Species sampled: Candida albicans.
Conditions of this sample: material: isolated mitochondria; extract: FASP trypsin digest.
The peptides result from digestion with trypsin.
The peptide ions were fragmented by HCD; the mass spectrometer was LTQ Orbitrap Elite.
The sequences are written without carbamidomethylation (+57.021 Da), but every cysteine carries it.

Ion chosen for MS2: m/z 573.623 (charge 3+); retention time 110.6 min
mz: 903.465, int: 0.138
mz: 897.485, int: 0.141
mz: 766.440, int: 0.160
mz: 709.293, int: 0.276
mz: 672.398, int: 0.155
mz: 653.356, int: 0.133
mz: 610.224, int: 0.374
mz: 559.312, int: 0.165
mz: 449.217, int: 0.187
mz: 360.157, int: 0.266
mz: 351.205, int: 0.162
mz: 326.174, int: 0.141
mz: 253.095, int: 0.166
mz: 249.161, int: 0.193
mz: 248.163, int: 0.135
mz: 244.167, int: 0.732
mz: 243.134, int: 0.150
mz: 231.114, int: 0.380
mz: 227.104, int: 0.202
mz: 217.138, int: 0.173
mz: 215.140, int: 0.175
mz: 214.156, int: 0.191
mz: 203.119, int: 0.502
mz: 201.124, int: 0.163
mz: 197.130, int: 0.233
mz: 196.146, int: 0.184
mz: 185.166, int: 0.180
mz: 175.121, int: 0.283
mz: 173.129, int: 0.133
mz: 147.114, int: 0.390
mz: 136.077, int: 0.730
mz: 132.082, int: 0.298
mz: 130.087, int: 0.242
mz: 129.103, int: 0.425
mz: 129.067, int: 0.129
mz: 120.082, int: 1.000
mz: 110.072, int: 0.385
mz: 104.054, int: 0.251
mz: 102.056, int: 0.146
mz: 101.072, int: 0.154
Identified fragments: 147.114 y1 +K, 248.163 y2 +T, 653.356 y5 +EYL, 766.440 y6 +I, 897.485 y7 +M, 253.095 b2 +DH, 610.224 b5 +NQD, 709.293 b6 +V, 129.103 y1-H2O, 130.087 y1-NH3, 101.072 imm Q, 102.056 imm E, 104.054 imm M, 110.072 imm H, 136.077 imm Y
ID: DHNQDVIMIEYLTK
Confidence: 0.99
Also possible: none
Monoisotopic mass: 1717.8345 Da; Intensity explained: 39%; Bonds covered: 8 of 13; From protein: JAB1/MPN/MOV34 metalloenzyme domain-containing protein (CAALFM_C502660CA, Q5AG96); Measured neutral mass: 1717.847 Da